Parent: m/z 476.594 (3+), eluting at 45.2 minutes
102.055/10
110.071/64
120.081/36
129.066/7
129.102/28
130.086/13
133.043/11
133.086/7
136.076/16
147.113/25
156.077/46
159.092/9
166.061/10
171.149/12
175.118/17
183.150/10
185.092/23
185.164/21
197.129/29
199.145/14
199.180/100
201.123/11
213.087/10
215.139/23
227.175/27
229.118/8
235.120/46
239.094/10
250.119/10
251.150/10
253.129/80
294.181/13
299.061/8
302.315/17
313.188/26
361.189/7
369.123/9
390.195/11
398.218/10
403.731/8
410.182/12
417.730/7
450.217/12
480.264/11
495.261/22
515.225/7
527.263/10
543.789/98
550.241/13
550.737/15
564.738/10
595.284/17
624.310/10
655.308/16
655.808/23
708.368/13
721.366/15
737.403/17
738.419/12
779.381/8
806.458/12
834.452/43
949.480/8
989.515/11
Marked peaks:
102.055: imm. E
110.071: imm. H
120.081: imm. F
156.077: y1
185.092: int. DP-28
199.180: a2
201.123: int. LD-28
213.087: int. DP
227.175: b2
229.118: int. LD
235.120: y2-18
251.150: int. LH
253.129: y2
390.195: y6^2
495.261: y8^2
527.263: int. LHEF
543.789: y9^2
624.310: y5-18
721.366: int. PPLHEF
779.381: y6
989.515: y8
Call: LLDPPLHEFLPH (high)
Mods: none | Elemental formula: C69H102N16O17 | Explained intensity: 52% | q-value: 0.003 | Precursor neutral mass: 1426.760 Da | Termini: one end was not made by the enzyme

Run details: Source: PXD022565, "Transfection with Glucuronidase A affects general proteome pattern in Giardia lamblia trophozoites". Taxonomy: Giardia duodenalis assemblage B. Trophozoite pellets lysed in 8 M urea, reduced, alkylated, acetone precipitated, trypsin digested; 500 ng injected in triplicate on EASY-nLC 1000 C18 60 min gradient, Q Exactive HF, top-15 data-dependent acquisition. Sample details: strain: WBC6; material: trophozoites; genotype: wild type (untransfected); medium: modified TYI-S-33. Proteolysis was carried out with trypsin. Data were collected with HCD fragmentation on Q Exactive HF.